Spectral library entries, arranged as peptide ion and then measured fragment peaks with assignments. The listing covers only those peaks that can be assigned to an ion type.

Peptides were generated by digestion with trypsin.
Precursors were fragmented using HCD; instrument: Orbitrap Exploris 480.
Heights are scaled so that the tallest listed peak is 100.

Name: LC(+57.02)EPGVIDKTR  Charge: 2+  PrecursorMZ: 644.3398
102.055: 7 (immonium E)
175.119: 6 (y1)
246.127: 8 (a2)
262.086: 3 (internal C(+57.02)E-CO)
274.122: 33 (b2)
290.080: 9 (internal C(+57.02)E)
403.165: 15 (b3)
404.261: 7 (y3)
443.261: 30 (y8 2+)
498.777: 14 (y9-H2O 2+)
507.782: 5 (y9 2+)
519.289: 6 (y4)
587.798: 13 (y10 2+)
632.373: 11 (y5)
635.329: 7 (precursor-H2O 2+)
788.464: 9 (y7)
885.515: 100 (y8)
996.547: 4 (y9-H2O)
1014.557: 31 (y9)
1174.590: 3 (y10)
Match probability: 0.99

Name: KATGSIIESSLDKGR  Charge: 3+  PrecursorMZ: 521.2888
102.055: 43 (immonium E)
232.140: 30 (y2)
360.235: 38 (y3)
381.709: 47 (y7 2+)
475.262: 52 (y4)
515.288: 38 (precursor-H2O 3+)
515.616: 88 (precursor-NH3 3+)
558.324: 85 (b6)
588.348: 32 (y5)
631.342: 39 (y12 2+)
671.413: 37 (b7)
675.378: 45 (y6)
717.384: 70 (y14 2+)
762.409: 100 (y7)
800.455: 30 (b8)
891.452: 96 (y8)
1004.536: 45 (y9)
Match probability: 0.99

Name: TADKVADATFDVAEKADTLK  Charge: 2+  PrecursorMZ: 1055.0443
129.102: 39 (y1-H2O)
244.129: 37 (internal DK)
288.117: 12 (b3)
361.244: 24 (y3)
416.214: 35 (b4)
497.272: 20 (b5-H2O)
515.282: 81 (b5)
547.307: 17 (y5)
586.319: 42 (b6)
675.402: 16 (y6)
701.346: 54 (b7)
772.383: 25 (b8)
804.448: 12 (y7)
873.431: 16 (b9)
875.480: 25 (y8)
911.480: 36 (y17 2+)
968.996: 24 (y18 2+)
974.550: 31 (y9)
981.989: 16 (b19 2+)
1046.037: 78 (precursor-H2O 2+)
1089.578: 23 (y10)
1135.534: 20 (b11)
1234.589: 16 (b12)
1236.645: 33 (y11)
1337.694: 39 (y12)
1408.735: 57 (y13)
1434.683: 12 (b14)
1523.757: 49 (y14)
1594.796: 100 (y15)
1693.873: 37 (y16)
1748.827: 11 (b17)
Match probability: 0.99